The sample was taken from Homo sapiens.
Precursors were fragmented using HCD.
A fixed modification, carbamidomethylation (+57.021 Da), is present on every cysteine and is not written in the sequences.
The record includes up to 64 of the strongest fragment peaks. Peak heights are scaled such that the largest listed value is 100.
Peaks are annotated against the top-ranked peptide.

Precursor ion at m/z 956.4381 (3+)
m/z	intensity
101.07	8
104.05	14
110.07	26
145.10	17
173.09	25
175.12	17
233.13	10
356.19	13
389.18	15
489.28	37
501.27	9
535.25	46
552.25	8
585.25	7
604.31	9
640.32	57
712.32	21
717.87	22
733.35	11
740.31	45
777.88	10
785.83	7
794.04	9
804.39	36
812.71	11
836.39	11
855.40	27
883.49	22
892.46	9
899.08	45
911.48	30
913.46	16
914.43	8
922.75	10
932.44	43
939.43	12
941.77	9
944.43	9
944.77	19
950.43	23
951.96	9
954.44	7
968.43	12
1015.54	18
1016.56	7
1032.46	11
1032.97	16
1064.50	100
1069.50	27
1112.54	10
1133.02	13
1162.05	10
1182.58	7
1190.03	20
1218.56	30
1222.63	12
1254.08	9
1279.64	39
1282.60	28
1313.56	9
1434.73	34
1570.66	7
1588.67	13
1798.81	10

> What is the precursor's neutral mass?
That works out to 2866.292 Da: (m/z − 1.00728) × 3.

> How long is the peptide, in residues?
Its length is 28 residues.

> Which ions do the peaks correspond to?
175.12: y1 +R
489.28: y4 +SQV
604.31: y5 +D
733.35: y6 +E
804.39: y7 +A
932.44: y8 +Q
1069.50: y9 +H
535.25: y9++
1182.58: y10 +L
1279.64: y11 +P
640.32: y11++
777.88: y14++ +SST
1064.50: y19++
1133.02: y20++ +H
1218.56: y23++ +GGG
1254.08: y24++ +A
1282.60: y25++ +G
855.40: y25+++
899.08: y26+++ +M
922.75: y27+++ +A
173.09: b2 +TA
740.31: b9
1313.56: b14
1588.67: b17 +SST
1798.81: b19 +PL
968.43: b20++ +H
1032.46: b21++ +Q
1190.03: b24++ +AED
914.43: y8-H2O
585.25: b8-H2O
1570.66: b17-H2O
785.83: b17-H2O++
145.10: a2
712.32: a9
950.43: precursor-H2O+++
101.07: Imm-Q
104.05: Imm-M
110.07: Imm-H
1032.97: b21++ iso1

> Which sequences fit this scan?
TAMGAGGGHPEAFESSTPLHQAEDSQVR 99%